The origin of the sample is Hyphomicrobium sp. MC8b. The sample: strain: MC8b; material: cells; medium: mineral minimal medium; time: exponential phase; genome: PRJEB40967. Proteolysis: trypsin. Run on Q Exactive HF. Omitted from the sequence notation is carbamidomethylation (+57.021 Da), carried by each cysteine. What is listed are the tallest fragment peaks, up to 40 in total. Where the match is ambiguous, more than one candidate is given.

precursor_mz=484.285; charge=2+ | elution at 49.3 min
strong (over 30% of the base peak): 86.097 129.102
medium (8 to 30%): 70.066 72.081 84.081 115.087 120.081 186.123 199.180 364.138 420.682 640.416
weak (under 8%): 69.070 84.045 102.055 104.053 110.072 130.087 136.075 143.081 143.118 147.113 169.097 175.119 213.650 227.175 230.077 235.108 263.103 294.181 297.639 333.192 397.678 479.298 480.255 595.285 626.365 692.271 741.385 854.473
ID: ILDFGKFK [0.99]
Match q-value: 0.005
Source protein: Translation initiation factor IF-3 (infC, A0A1I7MU86)
Observed mass: 966.555 Da
Ion assignments:
147.113: y1
294.181: y2
479.298: y4
626.365: y5
741.385: y6
854.473: y7
227.175: b2
129.102: y1-H2O
130.087: y1-NH3
199.180: a2
186.123: int. GK
235.108: int. DF-CO
263.103: int. DF
333.192: int. FGK
84.081: imm(K-NH3)
86.097: imm(L/I)
120.081: imm(F)